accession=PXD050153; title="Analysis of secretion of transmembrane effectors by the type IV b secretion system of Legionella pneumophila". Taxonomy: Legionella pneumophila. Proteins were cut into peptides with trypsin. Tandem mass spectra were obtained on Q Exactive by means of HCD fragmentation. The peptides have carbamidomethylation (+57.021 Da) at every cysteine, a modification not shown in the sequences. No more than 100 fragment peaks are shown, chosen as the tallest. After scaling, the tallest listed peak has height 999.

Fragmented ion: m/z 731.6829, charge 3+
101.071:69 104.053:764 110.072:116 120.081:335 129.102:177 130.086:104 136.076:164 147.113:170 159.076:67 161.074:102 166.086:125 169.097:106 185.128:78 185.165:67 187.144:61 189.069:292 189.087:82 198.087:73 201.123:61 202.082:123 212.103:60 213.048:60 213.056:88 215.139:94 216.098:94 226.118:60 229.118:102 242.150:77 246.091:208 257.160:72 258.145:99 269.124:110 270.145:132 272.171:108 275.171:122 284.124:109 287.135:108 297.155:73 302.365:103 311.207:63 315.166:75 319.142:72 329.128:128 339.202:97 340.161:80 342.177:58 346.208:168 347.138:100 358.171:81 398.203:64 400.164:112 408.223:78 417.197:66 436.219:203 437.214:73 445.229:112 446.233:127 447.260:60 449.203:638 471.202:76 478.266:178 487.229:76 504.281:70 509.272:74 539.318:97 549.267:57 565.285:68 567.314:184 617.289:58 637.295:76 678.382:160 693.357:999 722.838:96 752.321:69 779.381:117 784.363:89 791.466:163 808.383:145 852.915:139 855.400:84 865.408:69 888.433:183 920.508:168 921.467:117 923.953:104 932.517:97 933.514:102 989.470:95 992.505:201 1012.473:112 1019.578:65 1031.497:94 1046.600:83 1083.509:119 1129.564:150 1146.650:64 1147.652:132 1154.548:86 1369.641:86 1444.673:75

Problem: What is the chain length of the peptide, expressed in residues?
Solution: Length: 21 residues.

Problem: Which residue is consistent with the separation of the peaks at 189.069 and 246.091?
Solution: Peak-to-peak difference 57.022; matches glycine (G), residue mass 57.021.

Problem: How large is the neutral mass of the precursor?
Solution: By the relation M = (m/z − 1.00728) × 3, M is 2192.027 Da.

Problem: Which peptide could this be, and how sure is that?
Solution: MGGTAAFIDAEHALDPSYAQK, probability 99%

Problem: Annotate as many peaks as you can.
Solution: 101.07 immonium Q, 104.05 immonium M, 110.07 immonium H, 120.08 immonium F, 129.10 y1-H2O, 130.09 y1-NH3, 136.08 immonium Y, 147.11 y1, 159.08 GT internal, 161.07 a2, 185.13 AL internal, 189.07 b2, 198.09 GGT-H2O internal, 201.12 ID-CO internal, 216.10 GGT internal, 229.12 ID internal, 246.09 b3, 257.16 y2-H2O, 258.15 y2-NH3, 275.17 y2, 287.14 GGTA internal, 319.14 a4, 329.13 b4-H2O, 346.21 y3, 347.14 b4, 400.16 b5-H2O, 437.21 HALD internal, 471.20 b6-H2O, 509.27 y4, 565.29 y10^2+, 693.36 y6, 722.84 y13^2+, 779.38 y14^2+, 808.38 y7, 852.92 y15^2+, 888.43 y16^2+, 921.47 y8, 923.95 y17^2+, 992.51 y9, 1031.50 y20^2+, 1129.56 y10, 1444.67 y13

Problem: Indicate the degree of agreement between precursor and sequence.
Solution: With a calculated m/z of 731.6809, the error comes to +2.8 ppm.